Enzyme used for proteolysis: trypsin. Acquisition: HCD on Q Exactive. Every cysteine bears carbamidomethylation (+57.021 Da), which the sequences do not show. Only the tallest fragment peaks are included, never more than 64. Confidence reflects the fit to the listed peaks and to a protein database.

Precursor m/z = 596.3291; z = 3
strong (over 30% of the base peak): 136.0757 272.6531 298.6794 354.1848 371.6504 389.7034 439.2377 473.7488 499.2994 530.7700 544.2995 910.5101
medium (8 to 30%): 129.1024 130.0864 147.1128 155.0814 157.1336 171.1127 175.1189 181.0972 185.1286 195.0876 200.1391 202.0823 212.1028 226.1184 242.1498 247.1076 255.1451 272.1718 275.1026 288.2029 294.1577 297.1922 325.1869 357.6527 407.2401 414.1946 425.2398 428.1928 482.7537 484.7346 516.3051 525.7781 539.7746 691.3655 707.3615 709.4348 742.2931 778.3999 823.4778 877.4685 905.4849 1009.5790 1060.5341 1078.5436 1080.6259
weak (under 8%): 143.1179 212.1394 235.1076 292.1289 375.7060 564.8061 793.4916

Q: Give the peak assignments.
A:
- y_1+, 175.1189
- y_2+, 272.1718
- y_5+, 499.2994
- y_6++, 298.6794
- y_7+, 709.4348
- y_8+, 823.4778
- y_9+, 910.5101
- y_10+, 1009.5790
- y_11+, 1080.6259
- b_2+, 195.0876
- b_3+, 294.1577
- b_4+, 407.2401
- b_5+, 544.2995
- b_5++, 272.6531
- b_6+, 707.3615
- b_6++, 354.1848
- b_7+, 778.3999
- b_7++, 389.7034
- b_8+, 877.4685
- b_8++, 439.2377
- b_9++, 482.7537
- b_10+, 1078.5436
- b_10++, 539.7746
- y_2-NH3+, 255.1451
- b_9-H2O++, 473.7488
- b_10-H2O+, 1060.5341
- b_10-H2O++, 530.7700
- a_5+, 516.3051
- internal AV-CO, 143.1179
- internal PG, 155.0814
- internal AV, 171.1127
- internal SN, 202.0823
- internal PGA, 226.1184
- internal YA, 235.1076
- internal NIP, 325.1869
- imm. Y, 136.0757

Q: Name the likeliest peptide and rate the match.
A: HGVIHYAVSNIPGAVPR
Conf.: firm, 99%
Could also be: none found

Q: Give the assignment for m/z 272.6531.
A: m/z: 272.6531 | Ion: b_5++ | Description: the first 5 residues (HGVIH), charge 2+